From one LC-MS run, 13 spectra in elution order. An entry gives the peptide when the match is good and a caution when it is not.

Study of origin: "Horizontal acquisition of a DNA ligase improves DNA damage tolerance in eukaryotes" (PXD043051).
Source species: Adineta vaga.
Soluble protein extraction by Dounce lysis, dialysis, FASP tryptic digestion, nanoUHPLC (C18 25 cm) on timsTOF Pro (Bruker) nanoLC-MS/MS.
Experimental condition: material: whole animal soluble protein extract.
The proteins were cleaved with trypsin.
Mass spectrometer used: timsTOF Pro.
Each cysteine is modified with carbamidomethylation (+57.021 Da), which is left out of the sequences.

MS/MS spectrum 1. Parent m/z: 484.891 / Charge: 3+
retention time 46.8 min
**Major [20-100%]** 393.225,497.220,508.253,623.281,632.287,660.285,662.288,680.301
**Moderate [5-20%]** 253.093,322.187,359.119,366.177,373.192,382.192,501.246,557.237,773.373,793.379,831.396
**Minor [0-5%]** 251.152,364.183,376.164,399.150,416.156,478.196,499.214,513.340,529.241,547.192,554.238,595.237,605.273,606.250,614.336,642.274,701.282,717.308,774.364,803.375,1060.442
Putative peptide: MLHDYIGDDAFR (confidence 99%)
What each peak is: LH internal at 251.152; HD internal at 253.093; y2+ at 322.187; GDDA internal at 359.119; b3-H2O+ at 364.183; LHD internal at 366.177; b3+ at 382.192; y3+ at 393.225; HDY internal at 416.156; b4+ at 497.220; y4+ at 508.253; LHDY internal at 529.241; b10-H2O++ at 557.237; y5-H2O+ at 605.273; y5-NH3+ at 606.250; y5+ at 623.281; a5+ at 632.287; b5-H2O+ at 642.274; b5+ at 660.285; y6-H2O+ at 662.288; y6+ at 680.301; b6+ at 773.373; y7+ at 793.379; b9+ at 1060.442

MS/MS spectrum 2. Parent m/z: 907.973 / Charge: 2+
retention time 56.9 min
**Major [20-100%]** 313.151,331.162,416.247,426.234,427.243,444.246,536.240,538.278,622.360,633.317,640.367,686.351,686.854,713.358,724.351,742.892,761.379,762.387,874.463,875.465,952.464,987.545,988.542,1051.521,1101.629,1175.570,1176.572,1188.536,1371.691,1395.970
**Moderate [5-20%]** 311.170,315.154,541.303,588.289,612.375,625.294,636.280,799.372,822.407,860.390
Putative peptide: TQTLPVPAMNVNDSVTK (confidence 90%)
What each peak is: b3-H2O+ at 313.151; b3+ at 331.162; y4-H2O+ at 416.247; b4-H2O+ at 426.234; b4+ at 444.246; b5+ at 541.303; y11++ at 588.289; a6+ at 612.375; b6-H2O+ at 622.360; b6+ at 640.367; y13++ at 686.351; y13++ 13C at 686.854; y14++ at 742.892; y11+ at 1175.570; y11+ 13C at 1176.572; y13+ at 1371.691
Probably mixed in: LQSAQNALLLQEDTIR (2+, m/z 907.00): y5+ at 633.317; b7+ at 713.358; y6+ at 761.379; y7+ at 874.463; y8+ at 987.545

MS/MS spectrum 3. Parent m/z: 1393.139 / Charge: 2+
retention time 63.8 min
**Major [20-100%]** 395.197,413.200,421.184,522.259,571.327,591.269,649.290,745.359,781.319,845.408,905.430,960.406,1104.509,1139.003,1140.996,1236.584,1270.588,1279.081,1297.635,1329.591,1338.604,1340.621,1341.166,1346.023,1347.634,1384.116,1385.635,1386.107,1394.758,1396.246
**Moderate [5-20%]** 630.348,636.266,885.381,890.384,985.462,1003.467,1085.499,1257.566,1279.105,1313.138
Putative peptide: IDPSVTMMQVEEKPDVTYSDVGGCK (confidence 90%)
What each peak is: b4-H2O+ at 395.197; b4+ at 413.200; y4+ at 421.184; y12++ at 649.290; y8+ at 885.381; b9-H2O+ at 985.462; b9+ at 1003.467; y10+ at 1085.499; y23-NH3++ at 1270.588; y23++ at 1279.081; precursor-H2O++ at 1384.116

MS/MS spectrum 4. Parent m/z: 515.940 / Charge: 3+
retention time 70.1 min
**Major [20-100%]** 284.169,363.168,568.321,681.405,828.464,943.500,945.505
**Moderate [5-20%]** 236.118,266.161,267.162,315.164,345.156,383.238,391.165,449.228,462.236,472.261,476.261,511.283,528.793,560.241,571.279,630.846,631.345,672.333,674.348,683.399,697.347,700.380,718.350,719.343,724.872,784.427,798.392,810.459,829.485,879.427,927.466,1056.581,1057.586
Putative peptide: VGEGFIDFIGQVHK (confidence 99%)
What each peak is: y2-H2O+ at 266.161; y2+ at 284.169; y3+ at 383.238; GEGF internal at 391.165; y8++ at 472.261; y9++ at 528.793; y5+ at 568.321; y11++ at 630.846; y11++ 13C at 631.345; y6+ at 681.405; b7+ at 718.350; y7+ at 828.464; y8+ at 943.500; y9+ at 1056.581; y9+ 13C at 1057.586

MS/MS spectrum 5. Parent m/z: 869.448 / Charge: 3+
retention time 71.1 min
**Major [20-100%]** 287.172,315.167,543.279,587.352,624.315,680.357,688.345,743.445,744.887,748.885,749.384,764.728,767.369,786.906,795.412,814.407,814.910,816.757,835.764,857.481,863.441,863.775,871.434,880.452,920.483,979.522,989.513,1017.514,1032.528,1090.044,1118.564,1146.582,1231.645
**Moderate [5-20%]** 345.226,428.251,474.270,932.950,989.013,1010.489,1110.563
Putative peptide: TGGVLDSHLVMHQLTCNGVLEGIR (confidence 99%)
What each peak is: a4+ at 287.172; b4+ at 315.167; y3+ at 345.226; b5+ at 428.251; y4+ at 474.270; b6+ at 543.279; y5+ at 587.352; b12++ at 624.315; y12++ at 680.357; b13++ at 688.345; y7+ at 743.445; b14++ at 744.887; y13++ at 748.885; y13++ 13C at 749.384; b8+ at 767.369; b15++ at 795.412; y14++ at 814.407; y14++ 13C at 814.910; y22+++ at 816.757; y23+++ at 835.764; y8+ at 857.481; precursor-H2O+++ at 863.441; precursor-NH3+++ at 863.775; b9+ at 880.452; y16++ at 920.483; b10+ at 979.522; y17++ at 989.013; y17++ 13C at 989.513; b19++ at 1010.489; y9+ at 1017.514; y18++ at 1032.528; y19++ at 1090.044; b11+ at 1110.563; y10+ at 1118.564; y20++ at 1146.582; y11+ at 1231.645

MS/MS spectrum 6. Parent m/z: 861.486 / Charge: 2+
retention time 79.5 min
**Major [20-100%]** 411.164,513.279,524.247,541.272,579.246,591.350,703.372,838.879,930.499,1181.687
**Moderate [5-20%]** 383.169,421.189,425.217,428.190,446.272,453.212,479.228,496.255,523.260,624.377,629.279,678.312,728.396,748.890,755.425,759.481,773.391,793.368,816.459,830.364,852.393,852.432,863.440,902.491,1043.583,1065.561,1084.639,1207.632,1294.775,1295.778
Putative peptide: AGNGGALPPDLSLITLGR (confidence 90%)
What each peak is: b6-NH3+ at 411.164; b6+ at 428.190; y4+ at 446.272; a7+ at 513.279; b7-H2O+ at 523.260; b7-NH3+ at 524.247; b7+ at 541.272; y11++ at 591.350; y7+ at 759.481; y10+ at 1084.639; y11+ at 1181.687; y12+ at 1294.775; y12+ 13C at 1295.778

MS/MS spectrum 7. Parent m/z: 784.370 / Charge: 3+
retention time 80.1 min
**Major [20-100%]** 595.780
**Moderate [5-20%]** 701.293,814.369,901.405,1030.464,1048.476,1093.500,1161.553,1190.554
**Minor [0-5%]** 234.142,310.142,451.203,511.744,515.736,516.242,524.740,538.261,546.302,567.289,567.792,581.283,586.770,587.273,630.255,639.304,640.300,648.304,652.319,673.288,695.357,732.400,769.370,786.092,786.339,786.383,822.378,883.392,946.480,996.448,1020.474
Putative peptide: FESEHAISFIPPDGEFELMR (confidence 90%)
What each peak is: PPD internal at 310.142; b8++ at 451.203; b9-H2O++ at 515.736; b9++ at 524.740; b10++ at 581.283; y10-H2O++ at 586.770; y10-NH3++ at 587.273; y10++ at 595.780; b5+ at 630.255; y11++ at 652.319; y5+ at 695.357; b6+ at 701.293; y13++ at 769.370; a7+ at 786.383; b7+ at 814.369; b8-H2O+ at 883.392; b8+ at 901.405; y8+ at 996.448; a9+ at 1020.474; b9-H2O+ at 1030.464; b9+ at 1048.476; y9+ at 1093.500; b10+ at 1161.553; y10+ at 1190.554

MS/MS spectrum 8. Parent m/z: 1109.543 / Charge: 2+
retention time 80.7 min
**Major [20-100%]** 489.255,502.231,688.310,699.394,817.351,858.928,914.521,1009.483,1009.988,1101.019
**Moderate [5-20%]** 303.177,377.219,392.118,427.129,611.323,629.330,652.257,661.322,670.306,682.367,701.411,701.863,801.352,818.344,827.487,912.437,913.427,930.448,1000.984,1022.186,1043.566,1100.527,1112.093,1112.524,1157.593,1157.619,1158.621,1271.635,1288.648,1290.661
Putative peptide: TVWDWELMNESKPIWQR (confidence 99%)
What each peak is: y2+ at 303.177; y3+ at 489.255; b4+ at 502.231; b5-H2O+ at 670.306; y5-NH3+ at 682.367; b5+ at 688.310; y5+ at 699.394; b6+ at 817.351; y6+ at 827.487; y13++ at 858.928; b7-H2O+ at 912.437; y7+ at 914.521; b7+ at 930.448; y15++ at 1009.483; y15++ 13C at 1009.988; y8+ at 1043.566; precursor-H2O++ at 1100.527; precursor-NH3++ at 1101.019; y9+ at 1157.619; y9+ 13C at 1158.621; y10-NH3+ at 1271.635; y10+ at 1288.648

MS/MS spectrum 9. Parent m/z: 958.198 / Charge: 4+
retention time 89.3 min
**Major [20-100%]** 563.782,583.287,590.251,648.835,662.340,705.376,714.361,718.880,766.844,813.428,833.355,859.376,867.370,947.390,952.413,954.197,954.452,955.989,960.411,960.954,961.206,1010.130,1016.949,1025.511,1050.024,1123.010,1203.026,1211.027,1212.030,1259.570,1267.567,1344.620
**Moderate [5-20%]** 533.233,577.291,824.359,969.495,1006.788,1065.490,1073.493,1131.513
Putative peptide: IMRPTDVPDTGLLCDLLWSDPDKETQGWGENDR (confidence 90%)
What each peak is: y4+ at 533.233; b10++ at 563.782; b11-H2O++ at 583.287; y5+ at 590.251; b12++ at 648.835; b13++ at 705.376; b6+ at 714.361; b7+ at 813.428; y7+ at 833.355; y15++ at 867.370; b17++ at 955.989; y16++ at 960.411; y17++ at 1016.949; b9+ at 1025.511; y18++ at 1073.493; y20++ at 1211.027; y21++ at 1267.567

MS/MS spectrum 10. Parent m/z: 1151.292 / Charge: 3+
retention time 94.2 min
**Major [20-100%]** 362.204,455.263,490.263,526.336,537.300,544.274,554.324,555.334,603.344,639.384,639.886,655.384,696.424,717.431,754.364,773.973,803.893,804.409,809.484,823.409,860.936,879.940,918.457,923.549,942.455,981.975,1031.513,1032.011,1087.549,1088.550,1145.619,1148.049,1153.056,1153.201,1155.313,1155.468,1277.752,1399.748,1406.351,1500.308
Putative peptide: AVGNIVTGDDHQTQAVLDAGVLPHLLTLLQSQK (confidence 90%)
What each peak is: y3+ at 362.204; b5+ at 455.263; y4+ at 490.263; a6+ at 526.336; b6-NH3+ at 537.300; b6+ at 554.324; y5+ at 603.344; y11++ at 639.384; y11++ 13C at 639.886; b7+ at 655.384; b15++ at 754.364; y14++ at 773.973; b16++ at 803.893; y15++ at 809.484; y17++ at 923.549; b10+ at 942.455; b20++ at 981.975; b21++ at 1031.513; b21++ 13C at 1032.011; precursor-NH3+++ at 1145.619; y11+ at 1277.752

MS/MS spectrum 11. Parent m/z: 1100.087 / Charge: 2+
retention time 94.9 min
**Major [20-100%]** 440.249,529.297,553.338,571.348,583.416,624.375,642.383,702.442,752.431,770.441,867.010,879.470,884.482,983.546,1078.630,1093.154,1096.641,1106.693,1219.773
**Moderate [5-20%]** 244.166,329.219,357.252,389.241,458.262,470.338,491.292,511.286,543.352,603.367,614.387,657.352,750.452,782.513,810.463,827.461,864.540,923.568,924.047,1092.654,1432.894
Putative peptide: VRTDFLFPAGFMDVITIEK (confidence 60%); or another sequence or form (confidence 40%)
What each peak is: y3+ at 389.241; y5+ at 603.367; y6+ at 702.442; b7+ at 879.470

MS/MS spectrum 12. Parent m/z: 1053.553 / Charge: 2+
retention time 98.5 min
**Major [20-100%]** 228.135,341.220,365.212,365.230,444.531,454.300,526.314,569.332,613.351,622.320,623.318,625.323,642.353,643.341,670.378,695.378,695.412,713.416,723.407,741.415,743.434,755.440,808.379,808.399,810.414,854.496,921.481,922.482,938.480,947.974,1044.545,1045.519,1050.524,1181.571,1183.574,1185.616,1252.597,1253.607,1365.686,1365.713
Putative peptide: LVQLDTAIAMELWQEAFK (confidence 99%)
What each peak is: VQ internal at 228.135; b3+ at 341.220; b4+ at 454.300; b5+ at 569.332; y5+ at 622.320; b6+ at 670.378; a7+ at 713.416; b7-H2O+ at 723.407; b7+ at 741.415; y6+ at 808.399; b8+ at 854.496; y7+ at 921.481; y16-H2O++ at 938.480; precursor-H2O++ at 1044.545; y8+ at 1050.524; y9+ at 1181.571; b11+ at 1185.616; y10+ at 1252.597; y10+ 13C at 1253.607; y11+ at 1365.686

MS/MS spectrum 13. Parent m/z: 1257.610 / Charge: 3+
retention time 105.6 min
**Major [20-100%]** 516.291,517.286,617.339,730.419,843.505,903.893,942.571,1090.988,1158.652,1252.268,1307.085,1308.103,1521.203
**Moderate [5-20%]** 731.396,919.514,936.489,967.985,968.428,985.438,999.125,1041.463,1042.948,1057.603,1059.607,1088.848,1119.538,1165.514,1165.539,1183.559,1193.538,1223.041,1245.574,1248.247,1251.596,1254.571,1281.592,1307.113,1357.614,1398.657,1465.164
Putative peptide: EIYCHLTCATDTQNVQFVFDAVTDVIITNNLR (confidence 90%)
What each peak is: y4+ at 516.291; y5+ at 617.339; y6+ at 730.419; y7+ at 843.505; b15++ at 903.893; y8+ at 942.571; b17++ at 1041.463; y9+ at 1057.603; b18++ at 1090.988; y10+ at 1158.652; precursor-H2O+++ at 1251.596; b22++ at 1307.085; b23++ at 1357.614; b26++ at 1521.203